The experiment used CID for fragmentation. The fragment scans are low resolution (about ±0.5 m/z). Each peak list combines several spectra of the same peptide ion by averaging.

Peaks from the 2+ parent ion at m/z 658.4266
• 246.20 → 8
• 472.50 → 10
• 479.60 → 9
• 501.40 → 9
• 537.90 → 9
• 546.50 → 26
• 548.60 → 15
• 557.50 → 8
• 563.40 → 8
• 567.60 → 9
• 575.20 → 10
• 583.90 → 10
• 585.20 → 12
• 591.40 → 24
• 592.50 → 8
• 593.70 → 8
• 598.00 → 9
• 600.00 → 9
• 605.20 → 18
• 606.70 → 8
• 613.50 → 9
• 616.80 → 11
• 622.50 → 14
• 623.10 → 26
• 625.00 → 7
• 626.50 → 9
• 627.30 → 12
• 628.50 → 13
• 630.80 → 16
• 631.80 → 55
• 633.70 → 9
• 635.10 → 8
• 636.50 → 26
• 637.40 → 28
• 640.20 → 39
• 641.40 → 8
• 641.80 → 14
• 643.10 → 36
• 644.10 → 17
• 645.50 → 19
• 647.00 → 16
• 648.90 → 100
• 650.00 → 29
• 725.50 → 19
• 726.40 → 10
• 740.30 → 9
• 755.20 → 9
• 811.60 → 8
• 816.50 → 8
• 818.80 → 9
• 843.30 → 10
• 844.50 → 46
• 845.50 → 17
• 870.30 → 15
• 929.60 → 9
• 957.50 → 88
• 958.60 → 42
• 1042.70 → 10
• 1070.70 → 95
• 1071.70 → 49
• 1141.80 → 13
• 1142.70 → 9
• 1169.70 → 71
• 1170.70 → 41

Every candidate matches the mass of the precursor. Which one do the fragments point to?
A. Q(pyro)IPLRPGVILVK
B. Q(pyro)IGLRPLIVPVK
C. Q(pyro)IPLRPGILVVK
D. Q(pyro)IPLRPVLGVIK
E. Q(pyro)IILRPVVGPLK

It is A, Q(pyro)IPLRPGVILVK. Compare the matched b and y ions: 12 for A, 5 for B, 8 for C, 8 for D and 3 for E.

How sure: confident, 99%
Labelled peaks: y(2) at 246.20, y(4) at 472.50, y(10)++ at 546.50, a(5) at 563.40, b(5) at 591.40, b(5) isotope at 592.50, y(6) at 628.50, y(7) at 725.50, y(7) isotope at 726.40, a(8) at 816.50, b(8) at 844.50, b(8) isotope at 845.50, a(9) at 929.60, b(9) at 957.50, b(9) isotope at 958.60, a(10) at 1042.70, b(10) at 1070.70, b(10) isotope at 1071.70, b(11) at 1169.70, b(11) isotope at 1170.70